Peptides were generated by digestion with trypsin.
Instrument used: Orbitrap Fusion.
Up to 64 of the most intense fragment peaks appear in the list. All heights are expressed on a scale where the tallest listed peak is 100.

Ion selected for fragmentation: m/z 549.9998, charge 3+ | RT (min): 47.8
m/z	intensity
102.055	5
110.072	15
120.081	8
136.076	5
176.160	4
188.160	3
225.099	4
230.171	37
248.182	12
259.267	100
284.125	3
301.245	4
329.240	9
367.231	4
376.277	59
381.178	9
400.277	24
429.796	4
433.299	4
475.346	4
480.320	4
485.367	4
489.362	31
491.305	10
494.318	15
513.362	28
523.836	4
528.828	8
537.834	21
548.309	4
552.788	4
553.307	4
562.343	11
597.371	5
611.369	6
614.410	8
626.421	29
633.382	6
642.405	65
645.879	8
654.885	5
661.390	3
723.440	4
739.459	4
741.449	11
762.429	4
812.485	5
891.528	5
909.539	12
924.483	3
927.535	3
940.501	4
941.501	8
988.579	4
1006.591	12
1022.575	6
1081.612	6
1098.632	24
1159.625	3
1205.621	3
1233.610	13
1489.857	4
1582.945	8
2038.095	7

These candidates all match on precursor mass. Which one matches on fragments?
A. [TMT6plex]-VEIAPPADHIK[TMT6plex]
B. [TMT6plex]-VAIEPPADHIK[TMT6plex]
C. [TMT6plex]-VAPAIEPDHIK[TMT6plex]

B ([TMT6plex]-VAIEPPADHIK[TMT6plex]). Matched b and y ion counts: 12 for A, 14 for B and 8 for C.

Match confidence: 99%
What each peak is: 102.055 [Imm-E], 110.072 [Imm-H], 230.171 [tag ion], 284.125 [int(PAD)], 301.245 [a1], 329.240 [b1], 376.277 [y1], 381.178 [int(PPAD)], 400.277 [b2], 485.367 [a3], 489.362 [y2], 513.362 [b3], 614.410 [a4], 626.421 [y3], 642.405 [b4], 723.440 [y4-H2O], 739.459 [b5], 741.449 [y4], 812.485 [y5], 891.528 [y6-H2O], 909.539 [y6], 988.579 [y7-H2O], 1006.591 [y7], 1022.575 [b8], 1159.625 [b9]